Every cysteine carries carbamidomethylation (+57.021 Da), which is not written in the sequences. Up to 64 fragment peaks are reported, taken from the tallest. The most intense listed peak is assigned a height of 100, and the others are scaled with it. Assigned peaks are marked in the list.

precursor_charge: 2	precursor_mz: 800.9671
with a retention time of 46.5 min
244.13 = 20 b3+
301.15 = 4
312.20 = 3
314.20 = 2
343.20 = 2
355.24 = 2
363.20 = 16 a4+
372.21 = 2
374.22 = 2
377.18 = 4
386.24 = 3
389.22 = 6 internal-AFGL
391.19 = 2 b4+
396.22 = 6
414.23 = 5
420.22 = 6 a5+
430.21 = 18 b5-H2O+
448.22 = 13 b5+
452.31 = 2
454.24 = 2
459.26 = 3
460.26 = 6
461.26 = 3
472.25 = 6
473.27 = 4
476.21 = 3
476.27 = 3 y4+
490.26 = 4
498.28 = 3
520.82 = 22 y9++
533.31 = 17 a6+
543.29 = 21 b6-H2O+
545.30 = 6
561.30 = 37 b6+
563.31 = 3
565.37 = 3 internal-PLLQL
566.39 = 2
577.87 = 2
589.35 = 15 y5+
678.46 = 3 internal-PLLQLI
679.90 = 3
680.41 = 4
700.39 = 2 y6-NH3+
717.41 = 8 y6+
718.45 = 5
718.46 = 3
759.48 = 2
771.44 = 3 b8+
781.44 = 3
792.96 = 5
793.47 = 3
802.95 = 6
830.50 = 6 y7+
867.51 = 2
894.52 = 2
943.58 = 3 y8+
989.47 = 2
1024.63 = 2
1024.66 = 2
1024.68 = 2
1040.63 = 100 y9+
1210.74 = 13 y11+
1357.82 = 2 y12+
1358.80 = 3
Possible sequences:
1. TAAFGLPLLQLIDTK (confidence 0.99)
Chemical formula: C75H125N17O21
Theoretical neutral mass: 1599.9236 Da
Error: -2.5 ppm
Explained intensity: 71%
Cleavages seen: 9 of 14
Order taken from the database: T1-A3, I12-K15

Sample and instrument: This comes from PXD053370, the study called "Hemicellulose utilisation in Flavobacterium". The sample was sourced from Flavobacterium sp. F52. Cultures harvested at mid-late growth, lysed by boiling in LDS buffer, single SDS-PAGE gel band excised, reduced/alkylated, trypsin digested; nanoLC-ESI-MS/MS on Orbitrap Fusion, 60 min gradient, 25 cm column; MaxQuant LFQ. Conditions of this sample: strain: DSM2064 (UW101); material: whole cells; medium: minimal A medium with glucose. The digest was prepared with trypsin. MS used: Orbitrap Fusion.